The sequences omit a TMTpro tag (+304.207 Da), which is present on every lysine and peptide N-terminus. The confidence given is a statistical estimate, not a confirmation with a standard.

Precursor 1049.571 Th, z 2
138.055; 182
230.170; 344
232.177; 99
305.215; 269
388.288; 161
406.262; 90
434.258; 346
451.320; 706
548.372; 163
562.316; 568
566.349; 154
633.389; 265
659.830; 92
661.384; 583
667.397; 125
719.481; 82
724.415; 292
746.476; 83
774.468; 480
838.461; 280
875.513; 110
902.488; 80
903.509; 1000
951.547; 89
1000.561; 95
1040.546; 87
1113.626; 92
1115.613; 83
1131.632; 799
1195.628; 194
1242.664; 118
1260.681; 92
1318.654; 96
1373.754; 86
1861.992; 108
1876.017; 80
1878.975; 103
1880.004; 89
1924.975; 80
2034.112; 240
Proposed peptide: EQVLEPM[+15.9949]LNGTDK (confidence 0.99)
PTMs: oxidation on M7
Chemical formula: C78[13C]14H154N18[15N]4O30S
Monoisotopic mass: 2097.1273 Da
Matched intensity: 75%
Bond coverage: 12 of 12
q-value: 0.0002
Taxon: Mus musculus
Measured neutral mass: 2097.127 Da
Peak assignments: 451.32 y1 +K; 566.35 y2 +D; 667.40 y3 +T; 724.42 y4 +G; 838.46 y5 +N; 951.55 y6 +L; 1195.63 y8 +PM[+15.9949]; 434.26 b1 +E; 562.32 b2 +Q; 661.38 b3 +V; 774.47 b4 +L; 903.51 b5 +E; 1000.56 b6 +P; 1260.68 b8 +M[+15.9949]L; 1131.63 y8-CH4SO; 1373.75 y10-CH4SO; 1242.66 b8-H2O; 406.26 a1; 633.39 a3; 746.48 a4; 875.51 a5; 305.22 cleaved tag

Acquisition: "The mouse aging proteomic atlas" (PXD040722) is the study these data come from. The biological source of the sample is Mus musculus. Experimental condition: strain: C57BL/6J; genotype: wild type; mixed in run: ages 6, 15, 24 and 30 months. For digestion, trypsin was used. MS/MS acquired on Orbitrap Fusion Lumos.